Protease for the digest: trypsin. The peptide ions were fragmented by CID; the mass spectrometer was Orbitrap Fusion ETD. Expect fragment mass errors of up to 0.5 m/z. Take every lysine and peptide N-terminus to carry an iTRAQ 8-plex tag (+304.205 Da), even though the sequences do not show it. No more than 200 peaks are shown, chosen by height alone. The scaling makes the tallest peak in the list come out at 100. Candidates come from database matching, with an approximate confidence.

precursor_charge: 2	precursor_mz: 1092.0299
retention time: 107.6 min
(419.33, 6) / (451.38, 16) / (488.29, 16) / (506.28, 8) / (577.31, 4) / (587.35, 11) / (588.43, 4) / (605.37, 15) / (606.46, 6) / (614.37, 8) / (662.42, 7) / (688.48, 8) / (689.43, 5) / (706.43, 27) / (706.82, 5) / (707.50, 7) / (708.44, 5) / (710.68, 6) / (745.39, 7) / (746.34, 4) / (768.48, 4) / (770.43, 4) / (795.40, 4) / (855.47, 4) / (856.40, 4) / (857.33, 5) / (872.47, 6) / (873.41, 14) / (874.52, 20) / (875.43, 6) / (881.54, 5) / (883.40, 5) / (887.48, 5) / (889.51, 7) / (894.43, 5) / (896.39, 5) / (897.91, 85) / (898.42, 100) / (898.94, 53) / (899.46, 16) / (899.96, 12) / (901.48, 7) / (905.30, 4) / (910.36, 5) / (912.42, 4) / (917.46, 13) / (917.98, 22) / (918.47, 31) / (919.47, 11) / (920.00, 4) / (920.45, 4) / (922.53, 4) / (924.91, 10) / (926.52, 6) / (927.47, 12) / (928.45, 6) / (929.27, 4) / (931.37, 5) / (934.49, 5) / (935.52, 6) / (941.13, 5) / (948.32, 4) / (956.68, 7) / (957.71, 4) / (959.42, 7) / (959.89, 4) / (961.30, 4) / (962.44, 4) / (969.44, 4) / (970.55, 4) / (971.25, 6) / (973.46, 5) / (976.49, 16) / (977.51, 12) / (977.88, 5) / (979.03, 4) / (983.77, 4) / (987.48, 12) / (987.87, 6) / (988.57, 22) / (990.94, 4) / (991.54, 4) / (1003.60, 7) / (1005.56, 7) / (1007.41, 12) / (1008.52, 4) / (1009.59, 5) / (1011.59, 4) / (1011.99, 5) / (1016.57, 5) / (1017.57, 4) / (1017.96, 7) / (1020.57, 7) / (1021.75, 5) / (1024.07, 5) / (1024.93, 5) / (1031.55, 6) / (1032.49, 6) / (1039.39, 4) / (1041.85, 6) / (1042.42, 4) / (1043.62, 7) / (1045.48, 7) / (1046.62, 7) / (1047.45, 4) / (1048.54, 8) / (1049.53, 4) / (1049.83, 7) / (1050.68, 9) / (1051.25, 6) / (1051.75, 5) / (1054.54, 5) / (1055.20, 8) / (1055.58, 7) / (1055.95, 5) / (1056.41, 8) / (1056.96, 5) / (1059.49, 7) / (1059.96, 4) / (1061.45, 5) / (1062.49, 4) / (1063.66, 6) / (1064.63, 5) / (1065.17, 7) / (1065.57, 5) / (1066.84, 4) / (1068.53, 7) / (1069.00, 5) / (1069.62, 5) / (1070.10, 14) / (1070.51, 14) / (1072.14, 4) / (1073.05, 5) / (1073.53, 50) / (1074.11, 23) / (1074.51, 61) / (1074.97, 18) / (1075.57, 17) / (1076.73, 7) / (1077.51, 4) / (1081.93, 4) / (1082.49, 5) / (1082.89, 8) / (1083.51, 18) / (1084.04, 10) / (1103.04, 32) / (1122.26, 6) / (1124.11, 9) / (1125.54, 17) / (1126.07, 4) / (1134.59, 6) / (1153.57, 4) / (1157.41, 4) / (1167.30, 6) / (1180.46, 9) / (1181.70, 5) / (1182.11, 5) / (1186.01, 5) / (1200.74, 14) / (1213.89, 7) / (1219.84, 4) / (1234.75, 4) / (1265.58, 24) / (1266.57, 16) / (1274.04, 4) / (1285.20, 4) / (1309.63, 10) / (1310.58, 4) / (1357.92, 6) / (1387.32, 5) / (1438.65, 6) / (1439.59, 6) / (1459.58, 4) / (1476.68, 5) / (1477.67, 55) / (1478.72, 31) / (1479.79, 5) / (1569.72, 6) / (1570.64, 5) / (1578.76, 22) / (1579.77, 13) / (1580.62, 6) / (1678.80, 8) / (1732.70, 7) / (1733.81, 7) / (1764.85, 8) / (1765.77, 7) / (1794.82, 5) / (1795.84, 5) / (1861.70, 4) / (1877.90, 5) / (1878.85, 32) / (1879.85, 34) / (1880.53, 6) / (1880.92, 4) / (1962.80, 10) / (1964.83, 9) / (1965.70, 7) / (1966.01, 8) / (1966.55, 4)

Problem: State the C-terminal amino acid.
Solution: Lysine (K).

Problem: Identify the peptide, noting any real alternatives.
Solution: NSVTPDMMEEMYK
Est. probability: 99%

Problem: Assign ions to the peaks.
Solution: 419.33 [b1] | 451.38 [y1] | 488.29 [b2-H2O] | 506.28 [b2] | 577.31 [a3] | 587.35 [b3-H2O] | 605.37 [b3] | 606.46 [b3+i] | 614.37 [y2] | 688.48 [b4-H2O] | 706.43 [b4] | 745.39 [y3] | 746.34 [y3+i] | 874.52 [y4] | 875.43 [y4+i] | 901.48 [b6-NH3] | 918.47 [b6] | 919.47 [b6+i] | 1003.60 [y5] | 1031.55 [b7-H2O] | 1032.49 [b7-NH3] | 1134.59 [y6] | 1180.46 [b8] | 1265.58 [y7] | 1266.57 [y7+i] | 1309.63 [b9] | 1310.58 [b9+i] | 1438.65 [b10] | 1439.59 [b10+i] | 1477.67 [y9] | 1478.72 [y9+i] | 1569.72 [b11] | 1570.64 [b11+i] | 1578.76 [y10] | 1579.77 [y10+i] | 1732.70 [b12] | 1733.81 [b12+i] | 1764.85 [y12] | 1765.77 [y12+i]

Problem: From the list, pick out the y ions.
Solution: y1, y2, y3, y4, y5, y6, y7, y9, y10 and y12.

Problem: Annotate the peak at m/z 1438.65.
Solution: m/z 1438.65 is labelled b10, which refers to the first 10 residues (NSVTPDMMEE), charge 1+.

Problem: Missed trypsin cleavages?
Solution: No site was missed.

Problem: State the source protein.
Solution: Large ribosomal subunit protein uL18 (RPL5, P46777), residues 229 to 241.